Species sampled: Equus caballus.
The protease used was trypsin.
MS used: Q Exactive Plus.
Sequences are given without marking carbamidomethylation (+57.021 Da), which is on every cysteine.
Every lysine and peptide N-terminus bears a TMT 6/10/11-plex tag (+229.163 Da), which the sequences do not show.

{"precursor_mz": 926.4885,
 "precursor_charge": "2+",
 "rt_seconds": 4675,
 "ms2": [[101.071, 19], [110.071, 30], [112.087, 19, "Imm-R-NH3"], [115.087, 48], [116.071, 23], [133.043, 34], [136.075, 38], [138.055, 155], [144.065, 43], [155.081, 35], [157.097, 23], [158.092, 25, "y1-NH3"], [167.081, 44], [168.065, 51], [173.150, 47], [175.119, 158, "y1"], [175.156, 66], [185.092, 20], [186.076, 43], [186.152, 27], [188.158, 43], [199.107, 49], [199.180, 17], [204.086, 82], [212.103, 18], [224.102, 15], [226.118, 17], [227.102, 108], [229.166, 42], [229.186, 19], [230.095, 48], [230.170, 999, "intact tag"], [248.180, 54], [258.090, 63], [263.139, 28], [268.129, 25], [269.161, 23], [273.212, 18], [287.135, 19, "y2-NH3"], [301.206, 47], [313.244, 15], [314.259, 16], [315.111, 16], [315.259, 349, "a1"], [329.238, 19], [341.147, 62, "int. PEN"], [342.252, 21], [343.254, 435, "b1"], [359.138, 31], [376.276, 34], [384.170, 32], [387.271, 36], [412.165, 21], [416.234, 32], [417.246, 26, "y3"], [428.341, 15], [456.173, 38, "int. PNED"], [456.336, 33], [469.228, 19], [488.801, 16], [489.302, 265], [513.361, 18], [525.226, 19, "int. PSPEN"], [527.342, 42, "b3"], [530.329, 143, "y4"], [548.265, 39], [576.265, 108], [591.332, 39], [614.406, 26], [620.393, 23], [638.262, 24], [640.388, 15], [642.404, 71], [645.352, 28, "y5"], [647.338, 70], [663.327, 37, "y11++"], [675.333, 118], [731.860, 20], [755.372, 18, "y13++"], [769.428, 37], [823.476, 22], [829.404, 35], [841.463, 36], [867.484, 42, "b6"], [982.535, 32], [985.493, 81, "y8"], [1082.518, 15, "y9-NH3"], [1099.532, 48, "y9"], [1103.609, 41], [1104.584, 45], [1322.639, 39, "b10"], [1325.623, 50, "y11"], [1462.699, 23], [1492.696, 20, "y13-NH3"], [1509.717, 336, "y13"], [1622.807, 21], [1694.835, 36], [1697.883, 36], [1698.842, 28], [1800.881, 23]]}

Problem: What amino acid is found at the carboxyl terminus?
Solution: Arginine, R.

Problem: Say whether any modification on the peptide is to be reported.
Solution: No, there is none to report.

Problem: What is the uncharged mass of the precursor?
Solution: 1850.962 Da, i.e. (m/z − 1.00728) × 2.

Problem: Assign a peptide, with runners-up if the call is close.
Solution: IPSPENPNEDILER
Est. probability: 0.99

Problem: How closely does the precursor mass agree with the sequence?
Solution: The calculated value is m/z 926.4861, and the resulting error is +2.6 ppm.

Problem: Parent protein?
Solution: Joining chain of multimeric IgA and IgM (A0A9L0RV55), residues 239 to 252; it is shared, with other genes numbering 8.

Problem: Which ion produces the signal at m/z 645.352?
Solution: The signal at m/z 645.352 corresponds to y5, namely the last 5 residues (DILER), charge 1+.

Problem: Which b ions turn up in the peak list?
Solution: b1, b3, b6 and b10.